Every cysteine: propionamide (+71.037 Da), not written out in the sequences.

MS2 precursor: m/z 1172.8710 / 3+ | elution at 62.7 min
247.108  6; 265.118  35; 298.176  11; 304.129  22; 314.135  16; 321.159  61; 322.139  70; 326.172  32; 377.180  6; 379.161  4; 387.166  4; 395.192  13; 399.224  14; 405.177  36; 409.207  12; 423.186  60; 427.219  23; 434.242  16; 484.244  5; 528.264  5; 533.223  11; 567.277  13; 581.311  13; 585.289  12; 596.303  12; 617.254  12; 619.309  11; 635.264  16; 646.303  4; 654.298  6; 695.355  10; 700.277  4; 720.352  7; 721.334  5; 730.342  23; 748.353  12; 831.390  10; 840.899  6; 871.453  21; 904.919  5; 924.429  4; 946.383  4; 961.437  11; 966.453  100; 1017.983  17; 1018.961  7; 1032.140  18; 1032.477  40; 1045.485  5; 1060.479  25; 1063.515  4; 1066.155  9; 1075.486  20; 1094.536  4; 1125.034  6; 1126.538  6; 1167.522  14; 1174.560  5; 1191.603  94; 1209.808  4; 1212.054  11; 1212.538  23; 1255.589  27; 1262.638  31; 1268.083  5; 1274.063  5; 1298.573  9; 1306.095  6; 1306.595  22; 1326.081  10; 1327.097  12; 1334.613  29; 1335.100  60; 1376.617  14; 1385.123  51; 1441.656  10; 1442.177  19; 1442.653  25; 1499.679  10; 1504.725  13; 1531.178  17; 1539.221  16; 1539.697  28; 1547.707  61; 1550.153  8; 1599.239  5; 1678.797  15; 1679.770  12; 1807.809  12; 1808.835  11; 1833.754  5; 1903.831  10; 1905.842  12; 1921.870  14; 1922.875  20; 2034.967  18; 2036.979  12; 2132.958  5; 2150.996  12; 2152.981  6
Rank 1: TGYTPDITGTSCVDLNECNQAPKPCNFICK, probability 99%
Modified residues: only the fixed ones | Cleavages seen: 23 of 29 | From protein: Fibrillin-1 (FBN1, P35555) | Residues: 2431-2460 | Protein's organism: Homo sapiens | Precursor neutral mass: 3515.591 Da
Annotation:
  247.108 int. YT-H2O
  265.118 int. YT
  304.129 b3-H2O+
  314.135 int. TPD
  321.159 y2+
  322.139 b3+
  326.172 int. PDI
  395.192 a4+
  405.177 b4-H2O+
  423.186 b4+
  427.219 int. TPDI
  434.242 y3+
  484.244 int. PDITG
  581.311 y4+
  585.289 int. PDITGT
  596.303 y9++
  617.254 b6-H2O+
  635.264 b6+
  646.303 int. PCNFI
  695.355 y5+
  720.352 a7+
  730.342 b7-H2O+
  748.353 b7+
  831.390 b8-H2O+
  961.437 y15++
  966.453 y7+
  1017.983 y16++
  1075.486 y17++
  1094.536 y8+
  1125.034 y18++
  1174.560 y9-NH3+
  1191.603 y9+
  1212.054 y19++
  1262.638 y10+
  1306.095 y21++
  1326.081 y22-NH3++
  1334.613 y22++
  1376.617 y23-NH3++
  1385.123 y23++
  1441.656 y24++
  1504.725 y12+
  1547.707 y26++
  1678.797 y13+
  1679.770 y28++
  1807.809 y14+
  1921.870 y15+
  1922.875 y15+ M+1
  2034.967 y16+
  2132.958 y17-NH3+

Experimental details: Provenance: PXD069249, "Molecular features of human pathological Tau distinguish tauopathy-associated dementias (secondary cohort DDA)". The sample was taken from Homo sapiens. Recorded for this sample: material: brain tissue, Brodmann area 39; extract: sarkosyl-insoluble fraction; clinical group: progressive supranuclear palsy. The digestion used trypsin. Note that the data were acquired on Q Exactive HF with HCD fragmentation.